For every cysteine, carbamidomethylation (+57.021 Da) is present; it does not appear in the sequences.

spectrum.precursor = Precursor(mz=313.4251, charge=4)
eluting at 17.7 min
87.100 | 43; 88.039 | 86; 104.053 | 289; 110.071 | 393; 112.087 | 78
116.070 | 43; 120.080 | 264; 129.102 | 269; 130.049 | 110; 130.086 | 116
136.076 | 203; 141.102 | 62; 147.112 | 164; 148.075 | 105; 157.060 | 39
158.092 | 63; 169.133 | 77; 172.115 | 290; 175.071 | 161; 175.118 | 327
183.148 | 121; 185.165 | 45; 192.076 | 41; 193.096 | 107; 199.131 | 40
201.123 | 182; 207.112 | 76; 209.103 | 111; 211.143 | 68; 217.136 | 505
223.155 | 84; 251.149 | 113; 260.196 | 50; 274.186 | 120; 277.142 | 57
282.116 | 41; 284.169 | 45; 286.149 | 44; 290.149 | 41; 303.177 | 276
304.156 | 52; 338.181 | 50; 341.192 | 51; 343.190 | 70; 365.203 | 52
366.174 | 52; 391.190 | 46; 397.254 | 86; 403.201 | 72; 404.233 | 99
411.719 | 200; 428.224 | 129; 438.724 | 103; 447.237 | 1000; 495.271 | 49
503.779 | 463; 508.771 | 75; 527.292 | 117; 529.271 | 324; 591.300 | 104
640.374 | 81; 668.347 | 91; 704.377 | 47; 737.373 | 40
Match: IMIAHRPEQR
Est. probability: 99%
Elemental formula: C53H91N19O14S; Calculated monoisotopic mass: 1249.6714 Da; Mass error: -0.1 ppm; Bonds covered: 7 of 9; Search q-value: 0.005; Source protein: phosphoenolpyruvate carboxykinase (GTP) (MEDL_62354, A0A8S3UX75); Protein positions: 282-291; Taxon: Mytilus edulis
Peak labels: [(104.053, "imm. M"), (110.071, "imm. H"), (112.087, "imm. R-NH3"), (158.092, "y1-NH3"), (175.118, "y1"), (209.103, "int(AH)"), (217.136, "a2"), (286.149, "y2-NH3"), (303.177, "y2"), (343.190, "y5++"), (365.203, "int(AHR)"), (403.201, "y6-NH3++"), (411.719, "y6++"), (438.724, "y7-NH3++"), (447.237, "y7++"), (495.271, "y8-NH3++"), (503.779, "y8++"), (529.271, "y4"), (668.347, "y5-NH3")]

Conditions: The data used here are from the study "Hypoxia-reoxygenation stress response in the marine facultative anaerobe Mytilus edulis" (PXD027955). The sample was taken from Mytilus edulis. Sample conditions: material: digestive gland mitochondria; extract: phosphoprotein enrichment; treatment: hypoxia-reoxygenation (10 min anoxia, 15 min reoxygenation). Digestion of the proteins employed trypsin. Note that the instrument was Q Exactive.